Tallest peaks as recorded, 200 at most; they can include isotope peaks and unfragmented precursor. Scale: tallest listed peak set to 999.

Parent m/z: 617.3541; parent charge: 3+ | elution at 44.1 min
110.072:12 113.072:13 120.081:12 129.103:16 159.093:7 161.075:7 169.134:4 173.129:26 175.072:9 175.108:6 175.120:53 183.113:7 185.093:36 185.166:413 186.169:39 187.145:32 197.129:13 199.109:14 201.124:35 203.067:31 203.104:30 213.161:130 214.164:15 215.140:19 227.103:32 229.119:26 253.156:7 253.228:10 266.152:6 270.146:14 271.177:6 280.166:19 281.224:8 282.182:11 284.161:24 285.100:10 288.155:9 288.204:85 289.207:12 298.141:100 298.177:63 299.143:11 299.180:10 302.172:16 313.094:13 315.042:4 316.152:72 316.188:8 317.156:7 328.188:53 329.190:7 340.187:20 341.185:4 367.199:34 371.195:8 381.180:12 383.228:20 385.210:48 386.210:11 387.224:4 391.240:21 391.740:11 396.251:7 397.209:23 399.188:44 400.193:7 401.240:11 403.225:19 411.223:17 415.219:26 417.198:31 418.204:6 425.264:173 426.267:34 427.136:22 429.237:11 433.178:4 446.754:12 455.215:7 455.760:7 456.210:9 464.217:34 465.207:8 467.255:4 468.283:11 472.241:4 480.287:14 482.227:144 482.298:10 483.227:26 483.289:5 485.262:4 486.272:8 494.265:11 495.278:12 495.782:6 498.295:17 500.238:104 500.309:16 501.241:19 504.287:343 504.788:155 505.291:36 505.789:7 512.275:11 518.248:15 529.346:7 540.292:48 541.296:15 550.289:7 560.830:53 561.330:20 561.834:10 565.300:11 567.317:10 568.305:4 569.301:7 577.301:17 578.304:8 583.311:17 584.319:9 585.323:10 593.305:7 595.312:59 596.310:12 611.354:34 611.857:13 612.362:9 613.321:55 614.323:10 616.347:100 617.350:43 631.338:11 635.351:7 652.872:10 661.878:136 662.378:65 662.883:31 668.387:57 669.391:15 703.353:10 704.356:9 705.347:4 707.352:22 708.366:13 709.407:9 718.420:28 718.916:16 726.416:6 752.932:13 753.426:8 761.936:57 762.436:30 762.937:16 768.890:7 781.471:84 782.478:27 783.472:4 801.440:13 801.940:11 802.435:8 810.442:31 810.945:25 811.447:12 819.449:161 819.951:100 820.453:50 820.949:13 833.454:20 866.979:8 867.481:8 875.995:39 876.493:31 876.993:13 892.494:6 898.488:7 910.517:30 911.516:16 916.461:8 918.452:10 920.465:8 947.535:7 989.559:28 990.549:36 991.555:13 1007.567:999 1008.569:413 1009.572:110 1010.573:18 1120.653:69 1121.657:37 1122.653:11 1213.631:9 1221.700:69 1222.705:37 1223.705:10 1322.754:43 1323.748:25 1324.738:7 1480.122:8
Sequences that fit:
  VLDSLTTIPELKDHLR	99%
Modifications: none; Formula: C82H140N22O26; Precursor error: +5.2 ppm; Intensity explained: 80%; Bond coverage: 15 of 15; From protein: Fermitin family homolog 3 (FERMT3, Q86UX7); Neutral mass: 1849.040 Da; Order not shown by the fragments: none
Assignments: 110.07 imm H | 173.13 SL-CO internal | 175.07 DS-CO internal | 175.11 TT-CO internal | 175.12 y1 | 183.11 SL-H2O internal | 185.09 TT-H2O internal | 185.17 a2 | 186.17 a2 13C | 187.15 LT-CO internal | 197.13 LT-H2O internal | 199.11 PE-CO internal | 201.12 SL internal | 203.07 DS internal | 203.10 TT internal | 213.16 b2 | 214.16 b2 13C | 215.14 LT internal | 227.10 PE internal | 229.12 LD internal | 271.18 y2-NH3 | 284.16 SLT-H2O internal | 288.20 y2 | 289.21 y2 13C | 298.14 LDS-H2O internal | 298.18 LTT-H2O internal | 299.14 LDS-H2O internal 13C | 299.18 LTT-H2O internal 13C | 302.17 SLT internal | 316.15 LDS internal | 316.19 LTT internal | 317.16 LDS internal 13C | 328.19 b3 | 329.19 b3 13C | 340.19 IPE internal | 387.22 a4 | 391.24 y6++ | 391.74 y6++ 13C | 397.21 b4-H2O | 415.22 b4 | 417.20 DSLT internal | 418.20 DSLT internal 13C | 425.26 y3 | 426.27 y3 13C | 429.24 LDSL internal | 446.75 y7-H2O++ | 455.76 y7++ | 468.28 PELK internal | 495.28 y8-H2O++ | 495.78 y8-H2O++ 13C | 504.29 y8++ | 504.79 y8++ 13C | 505.29 y8++ 13C2 | 505.79 y8++ 13C3 | 540.29 y4 | 541.30 y4 13C | 560.83 y9++ | 561.33 y9++ 13C | 561.83 y9++ 13C2 | 583.31 PELKD internal | 584.32 PELKD internal 13C | 611.35 y10++ | 611.86 y10++ 13C | 612.36 y10++ 13C2 | 617.35 precursor+++ | 652.87 y11-H2O++ | 661.88 y11++ | 662.38 y11++ 13C | 662.88 y11++ 13C2 | 668.39 y5 | 669.39 y5 13C | 718.42 y12++ | 718.92 y12++ 13C | 752.93 y13-H2O++ | 761.94 y13++ | 762.44 y13++ 13C | 762.94 y13++ 13C2 | 781.47 y6 | 782.48 y6 13C | 810.44 y14-H2O++ | 810.95 y14-H2O++ 13C | 811.45 y14-H2O++ 13C2 | 819.45 y14++ | 819.95 y14++ 13C | 820.45 y14++ 13C2 | 820.95 y14++ 13C3 | 866.98 y15-H2O++ | 867.48 y15-H2O++ 13C | 876.00 y15++ | 876.49 y15++ 13C | 876.99 y15++ 13C2 | 910.52 y7 | 911.52 y7 13C | 989.56 y8-H2O | 990.55 y8-NH3 | 991.56 y8-NH3 13C | 1007.57 y8 | 1008.57 y8 13C | 1009.57 y8 13C2 | 1010.57 y8 13C3 | 1120.65 y9 | 1121.66 y9 13C | 1122.65 y9 13C2 | 1221.70 y10 | 1222.71 y10 13C | 1223.71 y10 13C2 | 1322.75 y11 | 1323.75 y11 13C

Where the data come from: The sample under study is from Homo sapiens. Fragmentation used: HCD.